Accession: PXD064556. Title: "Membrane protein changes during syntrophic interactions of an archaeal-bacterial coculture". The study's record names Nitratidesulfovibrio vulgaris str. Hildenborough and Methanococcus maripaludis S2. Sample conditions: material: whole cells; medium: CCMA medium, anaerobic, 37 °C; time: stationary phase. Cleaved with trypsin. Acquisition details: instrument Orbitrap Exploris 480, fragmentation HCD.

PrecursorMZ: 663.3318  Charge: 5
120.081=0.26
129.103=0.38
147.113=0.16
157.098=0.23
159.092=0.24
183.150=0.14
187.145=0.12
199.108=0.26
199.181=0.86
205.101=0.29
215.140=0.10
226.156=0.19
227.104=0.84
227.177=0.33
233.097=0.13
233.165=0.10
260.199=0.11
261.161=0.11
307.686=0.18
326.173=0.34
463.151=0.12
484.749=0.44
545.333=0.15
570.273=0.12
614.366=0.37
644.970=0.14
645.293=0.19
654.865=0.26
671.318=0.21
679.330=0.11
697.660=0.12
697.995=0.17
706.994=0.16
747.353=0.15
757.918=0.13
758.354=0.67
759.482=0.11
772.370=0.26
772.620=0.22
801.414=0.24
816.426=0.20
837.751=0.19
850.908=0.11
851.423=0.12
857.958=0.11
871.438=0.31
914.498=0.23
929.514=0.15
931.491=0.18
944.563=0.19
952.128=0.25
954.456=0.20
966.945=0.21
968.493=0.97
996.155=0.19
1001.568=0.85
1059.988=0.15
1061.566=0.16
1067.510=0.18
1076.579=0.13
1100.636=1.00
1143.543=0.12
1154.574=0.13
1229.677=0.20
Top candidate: ILTMDDLPKPDHTKVDSHDWPLSTTMYR
Confidence: 90%
Modified residues: none
Mass error: +8.2 ppm
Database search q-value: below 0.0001
Species: Methanococcus maripaludis
Observed mass: 3311.623 Da
Assigned peaks:
968.493 y8
199.181 a2
758.354 y6
484.749 y8²⁺
326.173 int. DLP
227.177 b2
871.438 y7
952.128 y24³⁺
159.092 immonium W
671.318 y5
837.751 y21³⁺
747.353 y12²⁺
1154.574 y9
570.273 y4
1143.543 y19²⁺
463.151 int. TMDD
Probably co-isolated: KFAEPEVLFLSDPRVDK (3+, m/z 664.03): y1 147.113, y5 614.366, b7 801.414, y7 816.426, b8 914.498, y8 929.514, b9 1061.566, y9 1076.579